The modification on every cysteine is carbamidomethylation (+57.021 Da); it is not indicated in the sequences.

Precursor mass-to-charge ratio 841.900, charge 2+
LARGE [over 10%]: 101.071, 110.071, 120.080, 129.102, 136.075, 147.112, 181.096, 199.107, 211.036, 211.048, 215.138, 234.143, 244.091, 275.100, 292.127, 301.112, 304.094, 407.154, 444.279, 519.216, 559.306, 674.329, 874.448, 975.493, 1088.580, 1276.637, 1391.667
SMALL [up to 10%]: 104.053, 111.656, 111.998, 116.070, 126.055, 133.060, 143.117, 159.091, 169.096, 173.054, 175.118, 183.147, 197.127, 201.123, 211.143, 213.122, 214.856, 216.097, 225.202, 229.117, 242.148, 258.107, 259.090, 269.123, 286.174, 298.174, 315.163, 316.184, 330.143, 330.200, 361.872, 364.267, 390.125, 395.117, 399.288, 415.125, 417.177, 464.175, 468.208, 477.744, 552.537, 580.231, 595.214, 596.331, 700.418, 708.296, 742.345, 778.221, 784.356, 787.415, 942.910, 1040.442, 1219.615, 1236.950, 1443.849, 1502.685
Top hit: YQDGMITSLDDPLSK
Chance of being right: 99%
Close rivals: none found
PTMs: none
Calculated mass: 1681.7869 Da
Share of listed intensity explained: 66%
Bonds covered: 12 of 14
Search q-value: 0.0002
Source protein: Beta-lactamase-like 1 (LOC116296668, A0A6P8HVZ4)
Residues: 155-169
Precursor neutral mass: 1681.785 Da
Order taken from the database: Y1-Q2, P12-L13
Marked peaks: 136.08 [imm(Y)] | 444.28 [y4] | 975.49 [y9] | 1391.67 [y13] | 292.13 [b2] | 1088.58 [y10] | 874.45 [y8] | 1276.64 [y12] | 304.09 [internal DGM] | 234.14 [y2] | 244.09 [internal QD] | 129.10 [y1-H2O] | 275.10 [b2-NH3] | 101.07 [imm(Q)] | 674.33 [y6] | 559.31 [y5] | 147.11 [y1] | 407.15 [b3] | 215.14 [internal IT] | 301.11 [internal QDG] | 298.17 [internal PLS] | 201.12 [internal SL] | 1219.62 [y11] | 390.13 [b3-NH3] | 1502.69 [y14-NH3] | 183.15 [internal PL-CO] | 464.18 [b4] | 216.10 [internal QD-CO] | 104.05 [imm(M)] | 595.21 [b5] | 229.12 [internal LD] | 197.13 [internal IT-H2O] | 787.42 [y7] | 211.14 [internal PL] | 708.30 [b6] | 330.20 [y3-NH3] | 417.18 [internal DGMI] | 173.05 [internal DG]

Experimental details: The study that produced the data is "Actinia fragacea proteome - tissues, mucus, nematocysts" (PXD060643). The sample under study is from Actinia fragacea. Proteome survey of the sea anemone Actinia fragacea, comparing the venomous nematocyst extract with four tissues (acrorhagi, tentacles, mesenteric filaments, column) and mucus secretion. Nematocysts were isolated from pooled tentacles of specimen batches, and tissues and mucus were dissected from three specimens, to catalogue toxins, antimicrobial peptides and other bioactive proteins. The enzyme used for digestion was trypsin. Acquired on Q Exactive HF.